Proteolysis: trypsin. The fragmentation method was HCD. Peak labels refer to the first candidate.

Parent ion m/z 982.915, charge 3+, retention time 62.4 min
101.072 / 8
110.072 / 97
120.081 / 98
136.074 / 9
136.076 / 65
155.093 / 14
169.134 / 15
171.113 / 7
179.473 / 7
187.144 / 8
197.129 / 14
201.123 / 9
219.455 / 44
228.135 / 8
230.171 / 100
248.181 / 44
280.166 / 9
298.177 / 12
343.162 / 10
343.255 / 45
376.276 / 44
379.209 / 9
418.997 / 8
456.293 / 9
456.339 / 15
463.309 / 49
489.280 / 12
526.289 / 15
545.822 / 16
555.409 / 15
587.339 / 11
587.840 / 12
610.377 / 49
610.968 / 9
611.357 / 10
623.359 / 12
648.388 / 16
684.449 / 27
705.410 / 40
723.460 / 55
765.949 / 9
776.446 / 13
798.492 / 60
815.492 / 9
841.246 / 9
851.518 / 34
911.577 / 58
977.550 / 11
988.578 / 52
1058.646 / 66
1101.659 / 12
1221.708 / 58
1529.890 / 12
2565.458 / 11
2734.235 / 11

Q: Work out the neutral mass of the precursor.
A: The value is 2945.723 Da, the product of (m/z − 1.00728) and 3.

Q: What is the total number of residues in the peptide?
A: Peptide length = 21 residues.

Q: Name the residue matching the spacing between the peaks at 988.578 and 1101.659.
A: The interval measures 113.081 and matches leucine or isoleucine (L/I), residue mass 113.084.

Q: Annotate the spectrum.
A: 101.07 [Imm-Q] | 110.07 [Imm-H] | 120.08 [Imm-F] | 136.08 [Imm-Y] | 169.13 [int PV-CO] | 197.13 [int PV] | 201.12 [int VT] | 228.14 [int NL] | 230.17 [whole tag] | 280.17 [int PVT-H2O] | 298.18 [int PVT] | 343.16 [int VEN] | 343.26 [b1] | 376.28 [y1] | 379.21 [int LHQ] | 456.34 [b2] | 463.31 [y2] | 526.29 [int PVTLD] | 555.41 [b3] | 610.38 [y3] | 684.45 [b4] | 723.46 [y4] | 798.49 [b5] | 851.52 [y5] | 911.58 [b6] | 988.58 [y6] | 1058.65 [b7] | 1101.66 [y7] | 1221.71 [b8] | 1529.89 [y11]

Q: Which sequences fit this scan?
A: {"[+229.1629]-IIVENLFYPVTLDVLHQIFSK[+229.1629]": 0.99}

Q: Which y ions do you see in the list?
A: y1, y2, y3, y4, y5, y6, y7 and y11.

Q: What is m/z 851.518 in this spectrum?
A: What appears at m/z 851.518 is y5, namely the last 5 residues (QIFSK), charge 1+.

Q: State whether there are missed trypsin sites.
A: Missed cleavages: none.

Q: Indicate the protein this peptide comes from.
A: Polypyrimidine tract-binding protein 1 (PTBP1, P26599), residues 186 to 206.